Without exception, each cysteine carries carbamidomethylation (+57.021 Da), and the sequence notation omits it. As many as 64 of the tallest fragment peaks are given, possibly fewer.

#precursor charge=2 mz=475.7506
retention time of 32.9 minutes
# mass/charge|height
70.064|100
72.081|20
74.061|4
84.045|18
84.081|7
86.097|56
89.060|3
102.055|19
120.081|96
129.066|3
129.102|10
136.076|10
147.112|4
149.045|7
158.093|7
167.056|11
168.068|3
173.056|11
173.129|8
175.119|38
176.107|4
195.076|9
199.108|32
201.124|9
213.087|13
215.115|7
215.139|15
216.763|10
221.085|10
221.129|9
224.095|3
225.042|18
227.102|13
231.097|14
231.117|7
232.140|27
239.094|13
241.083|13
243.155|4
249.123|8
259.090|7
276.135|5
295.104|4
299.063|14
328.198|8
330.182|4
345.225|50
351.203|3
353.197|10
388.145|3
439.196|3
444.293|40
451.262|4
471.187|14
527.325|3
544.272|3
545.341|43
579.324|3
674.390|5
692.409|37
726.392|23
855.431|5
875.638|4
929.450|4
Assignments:
ion	m/z
y1 +R	175.119
y2 +G	232.140
y3 +L	345.225
y4 +V	444.293
y5 +T	545.341
y6 +F	692.409
b2 +EE	259.090
y1-NH3	158.093
y2-NH3	215.115
y3-NH3	328.198
y5-H2O	527.325
b2-H2O	241.083
a1	102.055
a2	231.097
int TV-CO	173.129
int TV	201.124
int FT-CO	221.129
int FT	249.123
imm V	72.081
imm T	74.061
imm E-H2O	84.045
imm L/I	86.097
imm F	120.081
Possible sequences:
  EEFTVLGR - 0.99
Intensity explained: 56%
Source protein: Fin bud initiation factor homolog (Fibin, Q9CQS3)
Location: 82-89
Measured neutral mass: 949.487 Da
Order not shown by the fragments: none

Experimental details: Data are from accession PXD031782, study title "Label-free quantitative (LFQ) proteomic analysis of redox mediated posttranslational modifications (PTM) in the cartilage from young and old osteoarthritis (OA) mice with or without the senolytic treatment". The biological source of the sample is Mus musculus. Experimental condition: strain: C57BL/6; material: knee joint cartilage; health: osteoarthritis (anterior cruciate ligament transection). Digestion: trypsin. Acquisition instrument: Q Exactive HF.